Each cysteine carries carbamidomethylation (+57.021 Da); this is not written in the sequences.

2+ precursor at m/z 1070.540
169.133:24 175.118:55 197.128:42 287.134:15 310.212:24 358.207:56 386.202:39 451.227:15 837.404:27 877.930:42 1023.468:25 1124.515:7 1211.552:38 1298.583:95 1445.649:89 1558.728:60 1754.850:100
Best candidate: GVTGAPVLFSSTGEGLTDFER
Est. probability: 90%
Formula: C94H146N24O33 | Calculated monoisotopic mass: 2139.0484 Da
Fragment ions: 169.133 [int(PV-CO)] | 175.118 [y1] | 197.128 [int(PV)] | 287.134 [y2-NH3] | 310.212 [int(PVL)] | 358.207 [a5] | 386.202 [b5] | 451.227 [y3] | 837.404 [y7] | 877.930 [y16++] | 1023.468 [y9] | 1124.515 [y10] | 1211.552 [y11] | 1298.583 [y12] | 1445.649 [y13] | 1558.728 [y14] | 1754.850 [y16]

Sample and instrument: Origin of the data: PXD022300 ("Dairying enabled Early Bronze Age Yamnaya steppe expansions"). Sample details: organism: Homo sapiens; material: dental calculus (ancient). Digested with trypsin. The instrument used was Q Exactive HF.